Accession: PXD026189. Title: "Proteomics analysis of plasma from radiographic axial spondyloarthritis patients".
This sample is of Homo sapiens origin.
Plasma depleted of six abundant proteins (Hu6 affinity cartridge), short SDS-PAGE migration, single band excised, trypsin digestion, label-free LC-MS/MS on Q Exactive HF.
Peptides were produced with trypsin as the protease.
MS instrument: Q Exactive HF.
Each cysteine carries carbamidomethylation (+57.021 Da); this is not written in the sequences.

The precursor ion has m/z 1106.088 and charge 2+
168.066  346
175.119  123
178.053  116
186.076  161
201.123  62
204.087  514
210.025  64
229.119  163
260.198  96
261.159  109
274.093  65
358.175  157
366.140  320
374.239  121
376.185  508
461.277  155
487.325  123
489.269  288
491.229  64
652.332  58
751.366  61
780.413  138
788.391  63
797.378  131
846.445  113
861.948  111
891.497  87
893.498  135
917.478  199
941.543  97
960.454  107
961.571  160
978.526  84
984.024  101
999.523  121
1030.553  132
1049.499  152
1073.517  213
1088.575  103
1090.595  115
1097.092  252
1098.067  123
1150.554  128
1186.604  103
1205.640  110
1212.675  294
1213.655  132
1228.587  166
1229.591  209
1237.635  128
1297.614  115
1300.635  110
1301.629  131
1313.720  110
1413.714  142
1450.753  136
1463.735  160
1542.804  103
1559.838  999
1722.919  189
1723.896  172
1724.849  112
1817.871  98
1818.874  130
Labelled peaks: y(2) +IK = 260.198, y(3) +N = 374.239, y(4) +L = 487.325, y(8) = 961.571, y(9) +E = 1090.595, y(10) +D = 1205.640, y(13) +PEK = 1559.838, y(13)^2 = 780.413, y(14) +Y = 1722.919, y(14)^2 = 861.948, b(2) +Q(+0.98)V = 229.119, b(3) +F = 376.185, b(4) +L = 489.269, b(5) +Y = 652.332, b(14) = 1724.849, y(13)-NH3 = 1542.804, b(3)-H2O = 358.175, b(13)-H2O^2 = 797.378, a(2) = 201.123, a(4) = 461.277, precursor-H2O^2 = 1097.092
Peptide: Q(+0.98)VFLYPEKDEPTYILNIK [confident, 99%]
Mods: deamidation on Q1
Chemical formula: C105H159N21O31
Calculated mass: 2210.1511 Da
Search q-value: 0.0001
From protein: Apolipoprotein B-100 (APOB, P04114)
Observed mass: 2210.161 Da